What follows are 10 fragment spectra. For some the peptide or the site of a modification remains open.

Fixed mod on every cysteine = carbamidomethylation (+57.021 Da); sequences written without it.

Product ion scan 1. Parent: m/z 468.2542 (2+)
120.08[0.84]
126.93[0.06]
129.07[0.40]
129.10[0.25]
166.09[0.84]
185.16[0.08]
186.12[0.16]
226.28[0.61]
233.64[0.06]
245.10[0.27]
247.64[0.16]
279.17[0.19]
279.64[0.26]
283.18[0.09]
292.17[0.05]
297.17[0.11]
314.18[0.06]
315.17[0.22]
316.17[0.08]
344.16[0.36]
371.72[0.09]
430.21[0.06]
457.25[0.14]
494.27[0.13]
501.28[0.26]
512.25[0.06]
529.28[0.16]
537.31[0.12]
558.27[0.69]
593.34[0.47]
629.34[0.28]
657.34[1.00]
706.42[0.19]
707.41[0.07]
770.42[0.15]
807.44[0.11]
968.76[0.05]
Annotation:
ion	m/z
F immonium	120.08
b2	129.07
y1	166.09
internal GK	186.12
internal PM[Oxidation]	245.10
y2	279.17
b6^2+	279.64
internal GKP	283.18
b4	314.18
internal PM[Oxidation]V	344.16
internal GKPM[Oxidation]	430.21
internal PM[Oxidation]VL	457.25
b6-64	494.27
b6	558.27
b7-64	593.34
a7	629.34
b7	657.34
b8-64	706.42
b8	770.42
y7	807.44
Assignment: GAGKPM[Oxidation]VLF
Confidence: 98%
PTMs: oxidation on M6
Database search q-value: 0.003
Taxon: Chlamydomonas reinhardtii

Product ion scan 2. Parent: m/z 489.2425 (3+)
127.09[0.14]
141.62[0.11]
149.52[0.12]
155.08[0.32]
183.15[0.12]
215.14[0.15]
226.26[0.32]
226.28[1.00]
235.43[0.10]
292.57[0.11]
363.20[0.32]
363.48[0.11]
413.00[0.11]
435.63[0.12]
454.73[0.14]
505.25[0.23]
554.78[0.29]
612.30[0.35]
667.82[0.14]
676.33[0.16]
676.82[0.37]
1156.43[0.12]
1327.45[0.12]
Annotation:
ion	m/z
a2	215.14
y3	363.20
y8^2+	454.73
y9^2+	505.25
y10^2+	554.78
y11^2+	612.30
y12-18^2+	667.82
y12^2+	676.82
Assignment: IEDVTPIPTDSTR with a sodium ion in place of a proton (+21.982 Da) (unlocalised)
Confidence: 90%
Taxon: Chlamydomonas reinhardtii

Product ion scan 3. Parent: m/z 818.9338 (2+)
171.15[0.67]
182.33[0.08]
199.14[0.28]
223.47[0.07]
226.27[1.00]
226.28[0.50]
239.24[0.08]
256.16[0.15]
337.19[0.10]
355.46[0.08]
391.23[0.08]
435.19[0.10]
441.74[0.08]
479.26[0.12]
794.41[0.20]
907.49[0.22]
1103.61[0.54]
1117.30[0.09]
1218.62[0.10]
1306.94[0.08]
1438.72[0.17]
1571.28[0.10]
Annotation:
ion	m/z
a2	171.15
b2	199.14
b3	256.16
y2	337.19
internal VGYD	435.19
y4	479.26
y7	794.41
y8	907.49
y10	1103.61
y11	1218.62
y13	1438.72
Assignment: VVGYDPVLSLDAAW[Trp->Kynurenin]K
Confidence: 90%
PTMs: oxidation to kynurenine on W14
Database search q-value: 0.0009

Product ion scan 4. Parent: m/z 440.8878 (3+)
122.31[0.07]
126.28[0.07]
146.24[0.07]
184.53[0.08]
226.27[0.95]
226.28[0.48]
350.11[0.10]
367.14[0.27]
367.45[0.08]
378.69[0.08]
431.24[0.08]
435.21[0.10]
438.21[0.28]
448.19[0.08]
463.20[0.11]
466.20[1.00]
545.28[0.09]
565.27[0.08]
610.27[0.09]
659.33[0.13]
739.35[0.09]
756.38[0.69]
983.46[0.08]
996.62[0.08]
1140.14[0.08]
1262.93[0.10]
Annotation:
ion	m/z
b3-17	350.11
b3	367.14
y6^2+	378.69
y3	431.24
prec-17^3+	435.21
a4	438.21
b4-18	448.19
internal PNNH	463.20
b4	466.20
y4	545.28
b5	565.27
internal PNNHF	610.27
y5	659.33
y6-17	739.35
y6	756.38
Assignment: HN[Deamidated]NVVPNNHFK
Confidence: 55%
Runners-up: HNN[Deamidated]VVPNNHFK (confidence 45%)
The site of the modification is ambiguous.
Taxon: Chlamydomonas reinhardtii

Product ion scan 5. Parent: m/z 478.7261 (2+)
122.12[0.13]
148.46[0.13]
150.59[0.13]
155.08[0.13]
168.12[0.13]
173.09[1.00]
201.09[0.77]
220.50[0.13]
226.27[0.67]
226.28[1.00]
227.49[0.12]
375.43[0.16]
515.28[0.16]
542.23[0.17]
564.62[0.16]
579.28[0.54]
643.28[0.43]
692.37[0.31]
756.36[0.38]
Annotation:
ion	m/z
a2	173.09
b2	201.09
y4	542.23
y5	643.28
y6	756.36
Assignment: AELTTM[Dioxidation]MK
Confidence: 20%
Runners-up: AELTTMM[Dioxidation]K (confidence 20%)
The site of the modification is ambiguous.

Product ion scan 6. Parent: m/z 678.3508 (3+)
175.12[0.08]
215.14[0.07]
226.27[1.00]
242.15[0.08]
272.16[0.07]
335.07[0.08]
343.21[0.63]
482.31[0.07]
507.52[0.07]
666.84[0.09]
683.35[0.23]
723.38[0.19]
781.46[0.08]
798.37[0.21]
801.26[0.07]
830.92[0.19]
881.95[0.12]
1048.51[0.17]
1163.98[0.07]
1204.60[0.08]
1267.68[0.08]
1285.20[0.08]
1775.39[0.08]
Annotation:
ion	m/z
y1	175.12
internal IT	215.14
internal QL	242.15
b3	272.16
y3	343.21
y13^2+	666.84
y7	683.35
y14^2+	723.38
y8	798.37
y16^2+	830.92
y10	1048.51
y12	1204.60
Assignment: TGITSQLQGVHLN[Deamidated]GPADPAR
Confidence: 99%
PTMs: deamidation on N13
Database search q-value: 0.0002
Taxon: Chlamydomonas reinhardtii

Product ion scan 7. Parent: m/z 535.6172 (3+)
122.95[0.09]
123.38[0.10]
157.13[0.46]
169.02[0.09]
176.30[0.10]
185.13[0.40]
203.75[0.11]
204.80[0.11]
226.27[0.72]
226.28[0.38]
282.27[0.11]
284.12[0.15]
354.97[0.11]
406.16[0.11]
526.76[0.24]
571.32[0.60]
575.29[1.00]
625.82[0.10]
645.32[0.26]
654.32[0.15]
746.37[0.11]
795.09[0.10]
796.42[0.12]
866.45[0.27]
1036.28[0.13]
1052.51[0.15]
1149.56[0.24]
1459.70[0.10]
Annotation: none
Assignment: unassigned

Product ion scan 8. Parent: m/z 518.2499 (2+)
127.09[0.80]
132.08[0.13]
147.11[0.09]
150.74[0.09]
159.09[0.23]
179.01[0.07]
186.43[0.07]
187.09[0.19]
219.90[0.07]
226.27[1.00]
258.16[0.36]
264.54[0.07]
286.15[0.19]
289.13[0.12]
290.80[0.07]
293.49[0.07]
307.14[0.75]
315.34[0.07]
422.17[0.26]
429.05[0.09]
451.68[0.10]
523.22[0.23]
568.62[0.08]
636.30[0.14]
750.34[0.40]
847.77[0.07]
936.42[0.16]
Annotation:
ion	m/z
y1	147.11
W immonium	159.09
a2	258.16
b2	286.15
y2-18	289.13
y2	307.14
y3	422.17
y4	523.22
y5	636.30
y6	750.34
y7	936.42
Assignment: VWNLTN[Deamidated]CK
Confidence: 99%
PTMs: deamidation on N6
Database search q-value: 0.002
Taxon: Chlamydomonas reinhardtii

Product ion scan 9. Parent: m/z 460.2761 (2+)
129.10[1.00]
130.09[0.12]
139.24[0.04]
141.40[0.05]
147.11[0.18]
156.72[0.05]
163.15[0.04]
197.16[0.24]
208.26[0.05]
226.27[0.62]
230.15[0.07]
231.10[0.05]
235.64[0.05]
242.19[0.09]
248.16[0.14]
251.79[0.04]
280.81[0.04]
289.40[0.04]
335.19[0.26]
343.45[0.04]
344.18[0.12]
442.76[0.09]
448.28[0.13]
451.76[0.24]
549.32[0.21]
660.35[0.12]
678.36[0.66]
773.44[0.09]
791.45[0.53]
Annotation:
ion	m/z
y1-18	129.10
y1-17	130.09
y1	147.11
y2-18	230.15
b2	242.19
y2	248.16
prec-17^2+	451.76
y5	549.32
y6-18	660.35
y6	678.36
b7	773.44
y7	791.45
Assignment: KLESITTK
Confidence: 99%
PTMs: none
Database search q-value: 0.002
Taxon: Synechocystis sp.

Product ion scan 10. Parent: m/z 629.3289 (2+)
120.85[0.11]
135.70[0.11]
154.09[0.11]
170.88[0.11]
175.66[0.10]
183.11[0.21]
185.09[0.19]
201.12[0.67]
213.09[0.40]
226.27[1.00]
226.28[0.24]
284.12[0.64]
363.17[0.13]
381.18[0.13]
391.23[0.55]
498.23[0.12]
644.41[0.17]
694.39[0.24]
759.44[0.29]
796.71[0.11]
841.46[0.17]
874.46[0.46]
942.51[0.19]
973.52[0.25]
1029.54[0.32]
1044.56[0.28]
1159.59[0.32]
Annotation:
ion	m/z
a2	201.12
y3	391.23
y5	694.39
y6	841.46
y7	942.51
y8	1029.54
Assignment: EVSTFLW[Trp->Kynurenin]PFK
Confidence: 90%
PTMs: oxidation to kynurenine on W7
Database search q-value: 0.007
Taxon: Chlamydomonas reinhardtii

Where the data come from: The study's record names Synechocystis sp. PCC 6803 and Chlamydomonas reinhardtii. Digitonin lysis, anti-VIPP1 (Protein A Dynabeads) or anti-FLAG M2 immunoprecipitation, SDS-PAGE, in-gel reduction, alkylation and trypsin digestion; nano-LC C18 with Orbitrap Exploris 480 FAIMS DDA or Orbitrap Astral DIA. Experimental condition: extract: co-immunoprecipitation eluate, in-gel trypsin digest. Cleaved with trypsin. Precursor fragmentation: HCD.